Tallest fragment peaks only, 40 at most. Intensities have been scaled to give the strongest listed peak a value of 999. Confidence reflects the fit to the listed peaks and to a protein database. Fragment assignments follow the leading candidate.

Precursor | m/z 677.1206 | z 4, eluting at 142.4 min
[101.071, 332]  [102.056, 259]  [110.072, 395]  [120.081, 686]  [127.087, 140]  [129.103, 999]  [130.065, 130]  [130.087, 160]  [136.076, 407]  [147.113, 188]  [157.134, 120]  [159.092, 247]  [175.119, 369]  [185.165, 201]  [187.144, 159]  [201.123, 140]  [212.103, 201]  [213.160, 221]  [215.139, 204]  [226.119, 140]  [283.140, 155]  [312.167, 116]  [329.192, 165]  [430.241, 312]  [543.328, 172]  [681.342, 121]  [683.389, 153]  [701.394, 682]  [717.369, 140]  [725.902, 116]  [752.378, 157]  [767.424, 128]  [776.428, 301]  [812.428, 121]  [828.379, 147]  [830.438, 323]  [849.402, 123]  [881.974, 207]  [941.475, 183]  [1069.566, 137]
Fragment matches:
101.071,Q immonium
102.056,E immonium
127.087,a(2)
175.119,y(1)
283.140,b(3)
312.167,y(3)-NH3
329.192,y(3)
430.241,y(4)
543.328,y(5)
683.389,y(7)-H2O
701.394,y(7)
725.902,b(14)++
767.424,b(15)-H2O++
776.428,b(15)++
812.428,y(8)-H2O
830.438,y(8)
881.974,b(17)++
Sequence: GPQVALKGSRVDIETPNLEGTLTGPR
Estimated probability: 0.90
Close rivals: nothing close
Modified residues: none; Calculated monoisotopic mass: 2704.4508 Da; Share of listed intensity explained: 42%; Backbone bonds with an ion: 10 of 25; Taxon: Homo sapiens; Neutral mass: 2704.453 Da

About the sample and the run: Sample organism: Homo sapiens. Primary human peripheral blood mononuclear cells were activated inflammatorily, and some were further treated with dexamethasone to study proteome changes caused by inflammation and counter-regulation by the drug. This dataset holds the cytoplasmic protein fractions of stimulated cells from three donors, each measured in several parts with duplicate injections. Recorded for this sample: material: peripheral blood mononuclear cells; treatment: inflammatory stimulation; extract: cytoplasmic protein fraction; method: Q Exactive, shotgun LC-MS/MS. Digestion enzyme: trypsin. Fragmented by HCD.